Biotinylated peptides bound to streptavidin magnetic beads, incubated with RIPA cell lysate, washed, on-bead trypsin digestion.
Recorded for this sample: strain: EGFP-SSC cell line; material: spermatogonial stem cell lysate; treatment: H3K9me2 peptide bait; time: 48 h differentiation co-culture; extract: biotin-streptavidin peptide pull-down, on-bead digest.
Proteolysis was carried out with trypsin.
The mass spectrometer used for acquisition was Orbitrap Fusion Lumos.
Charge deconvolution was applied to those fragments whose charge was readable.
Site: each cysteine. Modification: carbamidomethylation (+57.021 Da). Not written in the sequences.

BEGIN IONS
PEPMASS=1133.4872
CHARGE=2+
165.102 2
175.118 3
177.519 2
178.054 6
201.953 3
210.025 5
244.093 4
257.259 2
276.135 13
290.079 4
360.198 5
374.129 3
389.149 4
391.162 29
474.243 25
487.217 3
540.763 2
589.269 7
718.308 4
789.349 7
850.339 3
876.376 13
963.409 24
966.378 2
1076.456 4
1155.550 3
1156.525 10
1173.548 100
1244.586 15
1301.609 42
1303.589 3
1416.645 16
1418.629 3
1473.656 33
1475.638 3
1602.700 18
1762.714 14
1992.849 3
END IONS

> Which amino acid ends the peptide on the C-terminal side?
Arginine (R)

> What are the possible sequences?
- FQDLCEGN[+0.9840]GAPLSSAEDNGQR (confidence 99%)

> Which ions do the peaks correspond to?
- y11, 1173.548
- y13, 1301.609
- y15, 1473.656
- b3, 391.162
- y4, 474.243
- y9, 963.409
- y16, 1602.700
- y14, 1416.645
- y12, 1244.586
- y17, 1762.714
- y8, 876.376
- b2, 276.135
- y11-17, 1156.525
- y5, 589.269
- y7, 789.349
- y3, 360.198
- int DLC, 389.149
- y6, 718.308
- int QD, 244.093
- int CE, 290.079
- b3-17, 374.129
- y1, 175.118
- y11-18, 1155.550
- b4-17, 487.217
- b7, 850.339

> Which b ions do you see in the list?
b2, b3 and b7.

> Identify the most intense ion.
m/z 1173.548 corresponds to y11, i.e. the last 11 residues (PLSSAEDNGQR), charge 1+.

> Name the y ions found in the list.
y1, y3, y4, y5, y6, y7, y8, y9, y11, y12, y13, y14, y15, y16 and y17.